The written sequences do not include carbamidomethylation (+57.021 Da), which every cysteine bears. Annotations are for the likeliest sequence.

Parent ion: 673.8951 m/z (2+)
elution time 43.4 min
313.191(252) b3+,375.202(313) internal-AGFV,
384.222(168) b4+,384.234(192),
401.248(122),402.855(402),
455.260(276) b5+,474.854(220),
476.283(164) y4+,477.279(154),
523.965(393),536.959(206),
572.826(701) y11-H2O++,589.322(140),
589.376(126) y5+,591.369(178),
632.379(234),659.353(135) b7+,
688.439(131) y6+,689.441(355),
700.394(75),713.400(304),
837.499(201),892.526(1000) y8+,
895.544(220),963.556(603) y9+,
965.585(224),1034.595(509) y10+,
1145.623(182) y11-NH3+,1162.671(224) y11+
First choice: ALQAAGFVITSIR
Confidence: very high
Alternative assignments: none close
Precursor mass error: +2.9 ppm
Species: Brucella abortus
Precursor neutral mass: 1345.776 Da
Order not shown by the fragments: A1-L2, G6-F7, T10-R13

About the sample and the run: The sample is from Brucella abortus. Peptides were produced with trypsin as the protease. Instrument = timsTOF Pro.